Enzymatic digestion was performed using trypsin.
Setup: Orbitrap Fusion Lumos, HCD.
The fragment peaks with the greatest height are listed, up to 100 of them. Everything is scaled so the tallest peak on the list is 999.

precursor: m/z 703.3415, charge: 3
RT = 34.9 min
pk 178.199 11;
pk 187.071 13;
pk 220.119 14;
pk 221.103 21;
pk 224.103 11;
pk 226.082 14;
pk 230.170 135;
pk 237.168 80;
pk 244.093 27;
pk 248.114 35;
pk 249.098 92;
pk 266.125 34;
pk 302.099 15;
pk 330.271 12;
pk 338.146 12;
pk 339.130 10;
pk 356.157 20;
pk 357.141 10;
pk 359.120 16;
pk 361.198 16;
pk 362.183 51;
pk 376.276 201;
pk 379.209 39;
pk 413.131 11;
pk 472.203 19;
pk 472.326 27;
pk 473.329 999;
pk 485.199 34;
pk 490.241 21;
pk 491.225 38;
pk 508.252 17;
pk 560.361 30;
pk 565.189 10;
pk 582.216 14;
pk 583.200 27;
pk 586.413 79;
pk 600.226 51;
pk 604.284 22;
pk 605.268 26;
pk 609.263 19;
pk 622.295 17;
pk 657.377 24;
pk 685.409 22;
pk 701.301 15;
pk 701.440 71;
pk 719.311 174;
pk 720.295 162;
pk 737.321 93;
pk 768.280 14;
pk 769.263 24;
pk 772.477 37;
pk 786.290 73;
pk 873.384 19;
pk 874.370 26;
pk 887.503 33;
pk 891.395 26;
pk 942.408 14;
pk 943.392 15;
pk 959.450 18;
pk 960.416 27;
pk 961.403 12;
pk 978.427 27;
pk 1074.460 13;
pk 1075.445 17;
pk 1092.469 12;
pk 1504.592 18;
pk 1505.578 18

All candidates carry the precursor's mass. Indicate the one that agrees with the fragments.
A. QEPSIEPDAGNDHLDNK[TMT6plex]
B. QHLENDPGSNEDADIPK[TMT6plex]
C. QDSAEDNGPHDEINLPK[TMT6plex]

B
b and y ions matched: 1 for A, 15 for B and 5 for C.

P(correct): 99%
Ion assignments:
376.28 y(1)+ +K[TMT6plex]
473.33 y(2)+ +P
237.17 y(2)++
586.41 y(3)+ +I
701.44 y(4)+ +D
772.48 y(5)+ +A
887.50 y(6)+ +D
266.13 b(2)+ +QH
379.21 b(3)+ +L
508.25 b(4)+ +E
622.30 b(5)+ +N
737.32 b(6)+ +D
891.40 b(8)+ +PG
978.43 b(9)+ +S
1092.47 b(10)+ +N
248.11 b(2)-H2O+
249.10 b(2)-NH3+
361.20 b(3)-H2O+
362.18 b(3)-NH3+
490.24 b(4)-H2O+
491.23 b(4)-NH3+
604.28 b(5)-H2O+
605.27 b(5)-NH3+
719.31 b(6)-H2O+
720.30 b(6)-NH3+
873.38 b(8)-H2O+
874.37 b(8)-NH3+
960.42 b(9)-H2O+
961.40 b(9)-NH3+
1074.46 b(10)-H2O+
1075.45 b(10)-NH3+
1504.59 b(14)-H2O+
1505.58 b(14)-NH3+
187.07 int DA
226.08 int EN-H2O
244.09 int EN
302.10 int DAD
356.16 int PGSN
357.14 int DPGS
359.12 int END
472.20 int LEND
485.20 int PGSNE
600.23 int PGSNED
230.17 whole tag